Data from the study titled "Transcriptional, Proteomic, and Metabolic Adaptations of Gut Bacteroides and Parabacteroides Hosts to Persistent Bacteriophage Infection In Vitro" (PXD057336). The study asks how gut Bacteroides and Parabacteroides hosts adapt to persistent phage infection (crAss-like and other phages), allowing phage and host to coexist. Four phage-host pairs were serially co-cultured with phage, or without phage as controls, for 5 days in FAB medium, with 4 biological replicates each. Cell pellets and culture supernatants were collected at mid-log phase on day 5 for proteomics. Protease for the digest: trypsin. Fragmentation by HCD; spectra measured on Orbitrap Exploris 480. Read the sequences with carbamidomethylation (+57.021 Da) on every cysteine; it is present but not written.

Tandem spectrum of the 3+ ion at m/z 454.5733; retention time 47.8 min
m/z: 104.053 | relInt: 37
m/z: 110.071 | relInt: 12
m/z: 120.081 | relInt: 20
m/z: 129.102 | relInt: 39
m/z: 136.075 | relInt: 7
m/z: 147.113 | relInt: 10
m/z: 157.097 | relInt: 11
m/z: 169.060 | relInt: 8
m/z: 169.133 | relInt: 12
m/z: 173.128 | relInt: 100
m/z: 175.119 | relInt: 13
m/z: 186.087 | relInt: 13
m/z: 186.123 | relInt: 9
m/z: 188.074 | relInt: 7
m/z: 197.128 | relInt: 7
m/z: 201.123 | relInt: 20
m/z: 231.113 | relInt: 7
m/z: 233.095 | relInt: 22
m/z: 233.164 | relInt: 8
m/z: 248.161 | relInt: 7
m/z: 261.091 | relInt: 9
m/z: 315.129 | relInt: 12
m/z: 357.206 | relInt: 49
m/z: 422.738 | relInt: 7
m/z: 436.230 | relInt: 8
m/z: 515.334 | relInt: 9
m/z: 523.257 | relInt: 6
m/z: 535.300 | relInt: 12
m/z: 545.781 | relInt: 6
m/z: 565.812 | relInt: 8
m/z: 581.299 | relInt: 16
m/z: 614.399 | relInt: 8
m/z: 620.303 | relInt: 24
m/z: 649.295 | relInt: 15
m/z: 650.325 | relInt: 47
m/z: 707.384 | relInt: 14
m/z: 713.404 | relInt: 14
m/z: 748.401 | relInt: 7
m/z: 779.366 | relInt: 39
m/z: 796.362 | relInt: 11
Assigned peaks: 120.08 is imm F | 129.10 is y1-H2O+ | 147.11 is y1+ | 173.13 is a2+ | 201.12 is b2+ | 315.13 is ANE internal | 523.26 is y4+ | 545.78 is y9++ | 581.30 is y10++ | 620.30 is y5+ | 748.40 is y6+
Possible sequences: {"SIANEVKPN(+0.98)FNK": "55%", "SIANEVKPNFN(+0.98)K": "40%"}
Too few site-determining ions to place the modification firmly.
Precursor neutral mass: 1360.698 Da